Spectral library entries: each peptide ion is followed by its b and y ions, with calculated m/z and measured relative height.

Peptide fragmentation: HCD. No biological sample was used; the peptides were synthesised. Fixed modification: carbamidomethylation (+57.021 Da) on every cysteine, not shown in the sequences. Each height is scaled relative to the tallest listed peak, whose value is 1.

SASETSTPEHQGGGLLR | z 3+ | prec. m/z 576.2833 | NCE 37
<peaks>
[159.076] 0.52 = b_2
[175.119] 0.22 = y_1
[246.108] 0.11 = b_3
[288.203] 0.03 = y_2
[419.238] 0.53 = y_8^2
[483.759] 0.07 = y_9^2
[515.330] 0.08 = y_5
[532.286] 1.00 = y_10^2
[572.352] 0.74 = y_6
[582.810] 0.19 = y_11^2
[626.326] 0.11 = y_12^2
[676.849] 0.17 = y_13^2
[700.410] 0.55 = y_7
[784.887] 0.06 = y_15^2
[837.469] 0.40 = y_8
[966.512] 0.17 = y_9
[1063.564] 0.83 = y_10
[1164.612] 0.07 = y_11
[1251.644] 0.07 = y_12
</peaks>

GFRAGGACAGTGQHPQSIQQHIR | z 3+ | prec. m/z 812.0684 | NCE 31
<peaks>
[175.119] 0.06 = y_1
[553.320] 0.04 = y_4
[553.807] 0.07 = y_9^2
[622.336] 0.04 = y_10^2
[681.379] 0.03 = y_5
[714.876] 0.09 = y_12^2
[765.400] 0.06 = y_13^2
[793.911] 0.23 = y_14^2
[829.430] 0.19 = y_15^2
[909.445] 0.31 = y_16^2
[944.963] 0.18 = y_17^2
[973.474] 0.33 = y_18^2
[1001.985] 1.00 = y_19^2
[1037.503] 0.49 = y_20^2
[1106.607] 0.31 = y_9
[1243.665] 0.06 = y_10
</peaks>

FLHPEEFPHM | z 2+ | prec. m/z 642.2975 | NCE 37
<peaks>
[287.117] 0.50 = y_2
[384.170] 1.00 = y_3
[398.219] 0.77 = b_3
[531.238] 0.09 = y_4
[660.281] 0.11 = y_5
[753.357] 0.30 = b_6
[789.324] 0.09 = y_6
[886.376] 0.56 = y_7
[900.425] 0.30 = b_7
</peaks>

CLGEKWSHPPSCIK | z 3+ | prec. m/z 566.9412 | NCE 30
<peaks>
[147.113] 0.25 = y_1
[260.197] 0.02 = y_2
[274.122] 0.21 = b_2
[302.660] 0.03 = y_5^2
[331.143] 0.07 = b_3
[351.186] 0.87 = y_6^2
[419.716] 0.03 = y_7^2
[460.186] 0.03 = b_4
[499.729] 0.15 = b_8^2
[507.260] 0.03 = y_4
[556.271] 0.04 = y_9^2
[588.281] 0.04 = b_5
[604.312] 0.35 = y_5
[620.319] 0.11 = y_10^2
[684.840] 0.04 = y_11^2
[701.365] 0.81 = y_6
[713.351] 1.00 = y_12^2
[720.313] 0.03 = b_12^2
[769.893] 0.12 = y_13^2
[776.855] 0.04 = b_13^2
[861.392] 0.03 = b_7
[925.456] 0.04 = y_8
[998.451] 0.20 = b_8
</peaks>

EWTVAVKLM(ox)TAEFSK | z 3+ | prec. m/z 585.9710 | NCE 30
<peaks>
[147.113] 0.18 = y_1
[234.145] 0.12 = y_2
[316.129] 0.06 = b_2
[381.213] 0.09 = y_3
[510.256] 0.04 = y_4
[535.781] 0.34 = y_9^2
[585.315] 0.31 = y_10^2
[620.834] 1.00 = y_11^2
[670.368] 0.34 = y_12^2
[682.341] 0.08 = y_6
[720.892] 0.48 = y_13^2
[829.376] 0.07 = y_7
[942.460] 0.17 = y_8
[1070.555] 0.10 = y_9
[1240.661] 0.04 = y_11
</peaks>

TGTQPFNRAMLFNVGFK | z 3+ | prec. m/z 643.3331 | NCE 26
<peaks>
[147.113] 0.01 = y_1
[159.076] 0.05 = b_2
[260.124] 0.03 = b_3
[294.181] 0.01 = y_2
[351.203] 0.02 = y_3
[388.183] 0.05 = b_4
[412.737] 0.01 = y_7^2
[450.271] 0.01 = y_4
[451.728] 0.01 = b_8^2
[487.246] 0.01 = b_9^2
[513.776] 0.01 = y_9^2
[552.766] 0.01 = b_10^2
[564.314] 0.01 = y_5
[591.826] 0.01 = y_10^2
[609.308] 0.01 = b_11^2
[648.848] 0.01 = y_11^2
[711.382] 0.04 = y_6
[722.382] 0.03 = y_12^2
[770.908] 1.00 = y_13^2
[817.909] 0.01 = b_15^2
[824.466] 0.03 = y_7
[834.938] 0.12 = y_14^2
[885.461] 0.07 = y_15^2
[913.972] 0.05 = y_16^2
[955.507] 0.01 = y_8
[1026.544] 0.01 = y_9
[1104.526] 0.01 = b_10
</peaks>

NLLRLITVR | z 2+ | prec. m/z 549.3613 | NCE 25
<peaks>
[175.119] 1.00 = y_1
[228.134] 0.20 = b_2
[274.187] 0.04 = y_2
[341.218] 0.07 = b_3
[375.235] 0.16 = y_3
[412.771] 0.04 = b_7^2
[435.798] 0.08 = y_7^2
[488.319] 0.09 = y_4
[497.319] 0.14 = b_4
[601.403] 0.20 = y_5
[723.488] 0.15 = b_6
[824.535] 0.13 = b_7
[923.604] 0.63 = b_8
</peaks>

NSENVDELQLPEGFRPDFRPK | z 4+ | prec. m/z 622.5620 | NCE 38
<peaks>
[147.113] 0.03 = y_1
[202.082] 0.10 = b_2
[244.166] 0.08 = y_2
[274.171] 0.01 = y_4^2
[331.125] 0.09 = b_3
[400.267] 0.01 = y_3
[445.168] 0.10 = b_4
[449.239] 0.16 = y_11^3
[458.262] 0.01 = y_7^2
[531.796] 0.01 = y_8^2
[544.236] 0.12 = b_5
[547.335] 0.49 = y_4
[560.307] 0.27 = y_9^2
[624.828] 0.15 = y_10^2
[659.263] 0.05 = b_6
[662.362] 0.01 = y_5
[673.354] 1.00 = y_11^2
[729.896] 0.22 = y_12^2
[759.415] 0.07 = y_6
[788.306] 0.12 = b_7
[793.926] 0.13 = y_13^2
[850.468] 0.02 = y_14^2
[901.390] 0.02 = b_8
[914.989] 0.01 = y_15^2
[972.502] 0.02 = y_16^2
[1029.448] 0.01 = b_9
</peaks>

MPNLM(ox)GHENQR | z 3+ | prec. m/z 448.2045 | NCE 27
<peaks>
[175.119] 0.03 = y_1
[229.101] 0.02 = b_2
[303.178] 0.01 = y_2
[342.165] 0.02 = y_5^2
[343.143] 0.01 = b_3
[370.675] 0.04 = y_6^2
[399.175] 0.05 = b_7^2
[417.220] 0.06 = y_3
[444.193] 0.06 = y_7^2
[500.735] 0.12 = y_8^2
[546.263] 0.10 = y_4
[557.757] 0.28 = y_9^2
[606.283] 1.00 = y_10^2
[683.322] 0.03 = y_5
[740.343] 0.10 = y_6
[887.379] 0.05 = y_7
[1000.463] 0.02 = y_8
[1114.506] 0.01 = y_9
</peaks>

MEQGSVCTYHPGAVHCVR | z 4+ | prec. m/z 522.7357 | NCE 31
<peaks>
[175.119] 0.10 = y_1
[261.090] 0.41 = b_2
[274.187] 0.02 = y_2
[286.142] 0.11 = y_4^2
[389.149] 0.07 = b_3
[399.198] 0.03 = y_10^3
[399.706] 0.03 = y_7^2
[432.880] 0.11 = y_11^3
[434.218] 0.16 = y_3
[448.232] 0.62 = y_8^2
[486.224] 0.38 = y_12^3
[516.761] 0.25 = y_9^2
[519.247] 0.19 = y_13^3
[548.257] 0.05 = y_14^3
[567.265] 0.11 = y_15^3
[571.277] 0.16 = y_4
[598.293] 0.19 = y_10^2
[648.817] 0.44 = y_11^2
[670.345] 0.04 = y_5
[728.832] 1.00 = y_12^2
[741.382] 0.03 = y_6
[778.366] 0.23 = y_13^2
[798.404] 0.08 = y_7
[821.883] 0.10 = y_14^2
[850.393] 0.26 = y_15^2
[895.457] 0.58 = y_8
[1032.516] 0.05 = y_9
</peaks>

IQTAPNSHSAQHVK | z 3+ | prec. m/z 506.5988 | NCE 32
<peaks>
[147.113] 0.06 = y_1
[242.150] 0.19 = b_2
[246.181] 0.08 = y_2
[343.198] 0.03 = b_3
[383.240] 0.05 = y_3
[403.717] 0.02 = y_7^2
[447.233] 0.02 = y_8^2
[504.249] 0.05 = b_10^2
[504.254] 0.05 = y_9^2
[511.299] 0.01 = y_4
[552.781] 1.00 = y_10^2
[582.336] 0.04 = y_5
[588.299] 0.18 = y_11^2
[636.808] 0.01 = b_12^2
[638.823] 0.35 = y_12^2
[669.368] 0.13 = y_6
[686.342] 0.01 = b_13^2
[702.853] 0.05 = y_13^2
[806.427] 0.06 = y_7
[893.459] 0.06 = y_8
[1007.490] 0.04 = b_10
[1007.502] 0.04 = y_9
[1104.554] 0.10 = y_10
[1135.549] 0.01 = b_11
[1175.592] 0.01 = y_11
</peaks>

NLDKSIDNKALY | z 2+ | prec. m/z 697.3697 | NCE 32
<peaks>
[182.081] 0.41 = y_1
[228.134] 1.00 = b_2
[295.165] 0.42 = y_2
[343.161] 0.44 = b_3
[471.256] 0.22 = b_4
[494.297] 0.17 = y_4
[514.772] 0.12 = b_9^2
[526.293] 0.09 = y_9^2
[550.291] 0.86 = b_10^2
[558.288] 0.38 = b_5
[583.806] 0.19 = y_10^2
[606.833] 0.33 = b_11^2
[608.340] 0.17 = y_5
[640.348] 0.06 = y_11^2
[671.372] 0.16 = b_6
[723.367] 0.19 = y_6
[786.399] 0.35 = b_7
[836.451] 0.13 = y_7
[900.442] 0.21 = b_8
[923.483] 0.27 = y_8
[1028.537] 0.16 = b_9
[1051.578] 0.10 = y_9
[1099.574] 0.13 = b_10
[1166.605] 0.20 = y_10
</peaks>

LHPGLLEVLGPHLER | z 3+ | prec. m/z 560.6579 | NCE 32
<peaks>
[175.119] 0.12 = y_1
[251.150] 1.00 = b_2
[304.162] 0.03 = y_2
[326.182] 0.03 = y_5^2
[354.693] 0.07 = y_6^2
[411.235] 0.02 = y_7^2
[417.246] 0.02 = y_3
[525.291] 0.03 = y_9^2
[638.375] 0.06 = y_11^2
[651.357] 0.21 = y_5
[666.885] 0.03 = y_12^2
[708.379] 0.61 = y_6
[715.412] 0.52 = y_13^2
[760.435] 0.07 = b_7
[821.463] 0.42 = y_7
[859.504] 0.04 = b_8
[920.531] 0.24 = y_8
[1049.574] 0.32 = y_9
[1126.662] 0.03 = b_11
[1162.658] 0.16 = y_10
[1332.763] 0.03 = y_12
</peaks>